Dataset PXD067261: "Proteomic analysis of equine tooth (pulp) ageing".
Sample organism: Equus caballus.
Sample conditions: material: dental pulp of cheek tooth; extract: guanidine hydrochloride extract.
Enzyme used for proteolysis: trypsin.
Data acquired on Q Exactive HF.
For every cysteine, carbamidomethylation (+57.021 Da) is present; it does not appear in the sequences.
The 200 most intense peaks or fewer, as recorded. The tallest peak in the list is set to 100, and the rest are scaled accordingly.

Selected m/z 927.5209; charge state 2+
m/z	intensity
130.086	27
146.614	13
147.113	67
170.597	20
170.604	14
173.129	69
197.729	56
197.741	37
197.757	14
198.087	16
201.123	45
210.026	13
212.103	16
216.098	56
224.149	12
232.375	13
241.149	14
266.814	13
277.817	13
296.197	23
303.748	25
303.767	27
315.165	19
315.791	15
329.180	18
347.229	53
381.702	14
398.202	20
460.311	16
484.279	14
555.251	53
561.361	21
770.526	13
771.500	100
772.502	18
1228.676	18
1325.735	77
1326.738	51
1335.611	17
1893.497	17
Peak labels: y1+ +K (147.113), y3+ +TV (347.229), y4+ +I (460.311), y5+ +T (561.361), y7+ +PL (771.500), y11+ (1228.676), y12+ +P (1325.735), b2+ +LS (201.123), y1-NH3+ (130.086), b3-H2O+ (296.197), a2+ (173.129), int. NT-H2O (198.087), int. PN (212.103), int. NT (216.098), int. SIN (315.165), int. INT (329.180), int. PNSQQ (555.251), y7+ 13C (772.502), y12+ 13C (1326.738)
Match: LSINTPNSQQPLTITVK, probability 99%
PTMs: none
Calculated mass: 1853.0258 Da
Precursor mass error: +0.8 ppm
Bonds covered: 8 of 16
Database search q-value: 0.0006
Source protein: Complement C3 (C3, A0A9L0RG95)
Organism: Equus caballus
Residues the ladder does not order: L1-S2, I3-T5, N7-Q10, P11-L12, T15-V16